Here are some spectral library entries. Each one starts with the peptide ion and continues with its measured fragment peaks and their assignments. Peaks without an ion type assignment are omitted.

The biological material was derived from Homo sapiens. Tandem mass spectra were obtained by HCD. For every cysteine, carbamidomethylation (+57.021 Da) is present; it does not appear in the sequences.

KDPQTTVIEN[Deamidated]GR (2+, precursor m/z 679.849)
226.119 38% "b(2)-H2O" / 232.140 68% "y(2)" / 244.129 17% "b(2)" / 549.288 19% "y(10)-H2O^2" / 558.288 89% "y(10)^2" / 589.292 22% "y(5)" / 688.365 18% "y(6)" / 789.408 48% "y(7)"
890.450 81% "y(8)" / 1115.560 100% "y(10)" / 1230.598 23% "y(11)"
ID confidence: firm

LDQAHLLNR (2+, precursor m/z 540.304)
110.072 6% "imm H" / 175.120 16% "y(1)" / 200.104 4% "int QA" / 201.124 7% "a(2)" / 229.119 21% "b(2)" / 244.093 6% "int DQ" / 289.163 26% "y(2)" / 315.131 5% "int DQA"
326.699 15% "y(5)^2" / 357.179 29% "b(3)" / 362.218 4% "y(6)^2" / 402.246 48% "y(3)" / 417.738 51% "y(7)-NH3^2" / 426.247 68% "y(7)^2" / 428.215 19% "b(4)" / 483.761 54% "y(8)^2"
515.332 68% "y(4)" / 531.302 32% "prec-H2O^2" / 531.792 56% "prec-NH3^2" / 537.281 19% "a(5)" / 565.274 31% "b(5)" / 652.390 100% "y(5)" / 678.361 20% "b(6)" / 723.428 57% "y(6)"
791.450 5% "b(7)" / 851.491 17% "y(7)" / 905.495 5% "b(8)"
ID confidence: firm

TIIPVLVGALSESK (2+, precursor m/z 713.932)
129.102 5% "y(1)-H2O" / 147.112 3% "y(1)" / 187.144 58% "a(2)" / 197.128 23% "b(2)-H2O" / 211.143 2% "int IP" / 213.160 2% "int VL" / 215.139 100% "b(2)" / 234.144 6% "y(2)"
310.212 20% "b(3)-H2O" / 328.221 8% "b(3)" / 409.280 9% "int PVLV" / 450.219 5% "y(4)" / 537.339 2% "int PVLVGA" / 550.322 19% "y(11)^2" / 563.306 2% "y(5)" / 606.861 9% "y(12)^2"
634.337 3% "y(6)" / 691.362 27% "y(7)" / 790.430 17% "y(8)" / 903.513 26% "y(9)" / 1002.578 6% "y(10)" / 1099.635 58% "y(11)"
ID confidence: firm

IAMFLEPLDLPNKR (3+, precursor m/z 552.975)
120.081 20% "imm F" / 157.133 44% "a(2)" / 175.119 8% "y(1)" / 185.128 45% "b(2)" / 215.139 10% "int LE-CO" / 233.165 19% "int FL-CO" / 243.134 11% "int LE" / 251.121 33% "int MF-CO"
261.160 16% "int FL" / 279.117 32% "int MF" / 316.169 4% "b(3)" / 326.170 14% "int PLD" / 350.154 13% "int AMF" / 390.202 13% "int FLE" / 392.199 18% "int MFL" / 463.238 4% "b(4)"
476.782 90% "y(8)^2" / 514.310 33% "y(4)" / 521.241 8% "int MFLE" / 532.299 40% "y(9)-H2O^2" / 541.304 14% "y(9)^2" / 597.844 16% "y(10)^2" / 627.393 42% "y(5)" / 671.380 25% "y(11)^2"
736.900 17% "y(12)^2" / 742.416 21% "y(6)" / 772.424 7% "y(13)^2" / 855.503 4% "y(7)" / 952.557 100% "y(8)" / 1081.602 17% "y(9)" / 1194.684 12% "y(10)"
ID confidence: firm